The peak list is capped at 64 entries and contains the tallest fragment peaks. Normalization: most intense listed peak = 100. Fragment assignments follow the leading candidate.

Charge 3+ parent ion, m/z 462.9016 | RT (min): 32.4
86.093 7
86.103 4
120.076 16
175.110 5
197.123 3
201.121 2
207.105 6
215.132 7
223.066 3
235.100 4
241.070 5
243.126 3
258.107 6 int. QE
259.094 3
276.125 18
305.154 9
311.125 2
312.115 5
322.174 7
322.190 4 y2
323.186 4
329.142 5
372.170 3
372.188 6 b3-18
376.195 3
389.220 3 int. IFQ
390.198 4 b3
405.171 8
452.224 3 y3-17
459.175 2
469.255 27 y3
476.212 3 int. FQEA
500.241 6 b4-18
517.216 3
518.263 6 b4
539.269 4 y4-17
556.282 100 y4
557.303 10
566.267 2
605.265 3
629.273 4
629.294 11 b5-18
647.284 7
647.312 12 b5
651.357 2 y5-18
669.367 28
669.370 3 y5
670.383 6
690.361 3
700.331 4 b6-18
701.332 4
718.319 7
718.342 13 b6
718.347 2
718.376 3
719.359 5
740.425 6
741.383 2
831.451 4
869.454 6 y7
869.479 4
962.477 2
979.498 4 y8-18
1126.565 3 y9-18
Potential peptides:
#1 EIFQEALSFFR	99%
Elemental formula: C66H95N15O18
Error: -10.8 ppm
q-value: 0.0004
Observed mass: 1385.683 Da
Residues whose order the peaks leave open: E1-F3, F10-R11

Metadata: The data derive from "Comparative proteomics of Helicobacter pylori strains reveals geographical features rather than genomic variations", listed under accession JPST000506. Sample details: organism: Helicobacter pylori. Enzymatic digestion was performed using trypsin.